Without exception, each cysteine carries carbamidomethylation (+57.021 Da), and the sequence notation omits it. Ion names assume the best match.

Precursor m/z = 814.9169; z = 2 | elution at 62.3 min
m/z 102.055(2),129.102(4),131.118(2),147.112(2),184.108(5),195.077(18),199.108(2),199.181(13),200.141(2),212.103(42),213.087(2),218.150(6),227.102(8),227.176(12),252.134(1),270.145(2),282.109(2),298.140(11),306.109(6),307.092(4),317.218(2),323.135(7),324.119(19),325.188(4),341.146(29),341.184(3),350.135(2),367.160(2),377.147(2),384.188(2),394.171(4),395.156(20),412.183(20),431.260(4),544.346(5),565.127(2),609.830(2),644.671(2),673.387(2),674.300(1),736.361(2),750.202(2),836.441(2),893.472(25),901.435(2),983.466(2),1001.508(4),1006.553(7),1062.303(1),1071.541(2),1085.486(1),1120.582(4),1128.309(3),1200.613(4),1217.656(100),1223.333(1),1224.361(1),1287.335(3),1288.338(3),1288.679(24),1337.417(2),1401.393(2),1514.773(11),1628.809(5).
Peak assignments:
mz,ion
147.11,y1 +K
218.15,y2 +A
317.22,y3 +V
431.26,y4 +N
544.35,y5 +L
673.39,y6 +E
836.44,y7 +Y
893.47,y8 +G
1006.55,y9 +I
1120.58,y10 +N
1217.66,y11 +P
1288.68,y12 +A
1514.77,y14 +PE
212.10,b2 +NP
341.15,b3 +E
412.18,b4 +A
736.36,b7 +PNI
1085.49,b10 +GYE
129.10,y1-H2O
200.14,y2-H2O
1200.61,y11-NH3
195.08,b2-NH3
323.14,b3-H2O
324.12,b3-NH3
394.17,b4-H2O
395.16,b4-NH3
184.11,a2
384.19,a4
199.11,int(PE-CO)
227.10,int(PE)
298.14,int(PEA)
325.19,int(PNI)
350.14,int(GYE)
102.06,immonium E
Putative IDs:
1. NPEAPNIGYELNVAK 99%
PTMs: none
Matched intensity: 82%
Backbone bonds with an ion: 14 of 14
From protein: GH13165p (Rsph4a, Q9W1D3)
Protein's organism: Drosophila melanogaster
Order not shown by the fragments: none

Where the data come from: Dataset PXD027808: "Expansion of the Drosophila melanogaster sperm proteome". Sample organism: Drosophila melanogaster. Sample conditions: strain: w1118; material: sperm from seminal vesicles; time: 7 days old; medium: cornmeal medium. Proteolysis was carried out with trypsin. Acquisition instrument: Q Exactive.